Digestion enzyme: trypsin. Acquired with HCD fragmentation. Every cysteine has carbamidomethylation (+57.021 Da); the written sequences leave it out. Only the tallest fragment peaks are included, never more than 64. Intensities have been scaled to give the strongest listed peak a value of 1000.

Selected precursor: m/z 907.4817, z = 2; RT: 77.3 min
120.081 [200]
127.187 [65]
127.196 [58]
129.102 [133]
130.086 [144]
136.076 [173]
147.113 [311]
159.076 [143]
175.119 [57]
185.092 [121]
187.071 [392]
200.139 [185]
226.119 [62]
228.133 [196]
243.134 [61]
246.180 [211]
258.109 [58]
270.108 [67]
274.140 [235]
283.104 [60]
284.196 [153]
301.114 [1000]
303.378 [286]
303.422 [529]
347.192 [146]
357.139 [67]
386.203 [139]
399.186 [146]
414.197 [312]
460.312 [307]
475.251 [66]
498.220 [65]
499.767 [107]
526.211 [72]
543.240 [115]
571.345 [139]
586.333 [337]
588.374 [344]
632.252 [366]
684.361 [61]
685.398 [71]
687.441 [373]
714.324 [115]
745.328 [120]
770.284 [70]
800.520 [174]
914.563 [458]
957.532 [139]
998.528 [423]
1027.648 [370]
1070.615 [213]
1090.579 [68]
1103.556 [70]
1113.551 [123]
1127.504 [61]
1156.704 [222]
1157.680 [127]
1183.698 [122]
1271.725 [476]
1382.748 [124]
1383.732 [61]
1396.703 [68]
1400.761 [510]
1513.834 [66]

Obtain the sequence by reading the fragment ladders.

The precursor at m/z 907.4817, charge 2+, has a neutral mass of 1812.949 Da.

y ladder as read from the C-terminus, with water plus a proton (19.018) as the base:
y1 147.113: +128.095 = K
y2 246.180: +99.067 = V
y4 460.312: +214.132 = a gap consistent with L/I + T
y5 588.374: +128.062 = Q
y6 687.441: +99.067 = V
y7 800.520: +113.079 = L/I
y8 914.563: +114.043 = N
y9 1027.648: +113.085 = L/I
y10 1156.704: +129.056 = E
y11 1271.725: +115.021 = D
y12 1400.761: +129.036 = E
y13 1513.834: +113.073 = L/I
End of the y ladder to MH+: 300.12 = a gap consistent with H + Y, or N + W

Stepping through the b ions from the N-terminus, beginning from a proton (1.007):
b 187.071: +186.064 = a gap consistent with W, or A + D, or E + G
b 301.114: +114.043 = N
b 414.197: +113.083 = L/I
b 543.240: +129.043 = E

That gives <186.064>NLEDELNLVQ<214.132>VK; these steps do not settle the rest. Each L may be isoleucine.

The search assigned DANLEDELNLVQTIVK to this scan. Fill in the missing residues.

186.064 = DA (calculated 186.064)
214.132 = TI (calculated 214.132)
The whole peptide comes to 1812.947 Da, against 1812.949 measured.

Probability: 0.99
Peak assignments: y1-H2O at 129.102; y1-NH3 at 130.086; y1 at 147.113; a2 at 159.076; b2 at 187.071; internal-NL-CO at 200.139; internal-NL at 228.133; internal-LE at 243.134; y2 at 246.180; b3-H2O at 283.104; b3 at 301.114; a4 at 386.203; b4 at 414.197; y4 at 460.312; b5-NH3 at 526.211; b5 at 543.240; y5-NH3 at 571.345; y5 at 588.374; y6 at 687.441; b7-NH3 at 770.284; y7 at 800.520; y8 at 914.563; y9 at 1027.648; y10 at 1156.704; y11 at 1271.725; y12-H2O at 1382.748; y12-NH3 at 1383.732; y12 at 1400.761; y13 at 1513.834